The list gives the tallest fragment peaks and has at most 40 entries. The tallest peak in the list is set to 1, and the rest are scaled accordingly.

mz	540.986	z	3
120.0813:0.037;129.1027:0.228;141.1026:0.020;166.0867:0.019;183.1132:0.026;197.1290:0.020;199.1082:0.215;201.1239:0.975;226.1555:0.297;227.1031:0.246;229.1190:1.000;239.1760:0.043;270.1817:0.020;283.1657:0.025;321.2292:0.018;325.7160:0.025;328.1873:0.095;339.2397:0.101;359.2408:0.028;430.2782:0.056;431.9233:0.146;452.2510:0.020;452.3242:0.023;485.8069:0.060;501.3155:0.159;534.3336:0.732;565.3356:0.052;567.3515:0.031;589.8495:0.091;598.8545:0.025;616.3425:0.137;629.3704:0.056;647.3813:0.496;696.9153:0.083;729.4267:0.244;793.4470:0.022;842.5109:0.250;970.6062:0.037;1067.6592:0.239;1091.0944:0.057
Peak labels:
197.13 → int VP
199.11 → int PE-CO
201.12 → a2+
226.16 → int PK
227.10 → int PE
229.12 → b2+
328.19 → b3+
339.24 → int PKI
359.24 → y3+
430.28 → y4+
431.92 → y12+++
452.25 → int PEPK
452.32 → int PKII
485.81 → y9++
501.32 → y5+
534.33 → y10++
565.34 → int PEPKI
567.35 → int PKIID
589.85 → y11-H2O++
598.85 → y11++
616.34 → y6+
647.38 → y12++
696.92 → y13++
729.43 → y7+
842.51 → y8+
970.61 → y9+
1067.66 → y10+
Putative IDs:
#1 DLVPEPKIIDAALRA - firm
Modified residues: none
Chemical formula: C73H125N19O22
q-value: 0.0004
Source protein: Cytochrome c oxidase subunit 5A, mitochondrial (Cox5a, P12787)
Organism: Mus musculus
Residues whose order the peaks leave open: D1-L2, L13-A15

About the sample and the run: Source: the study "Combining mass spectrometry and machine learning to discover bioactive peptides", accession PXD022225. The sample is from Mus musculus. Enzyme field: none; sample not digested. The spectra were recorded with HCD fragmentation.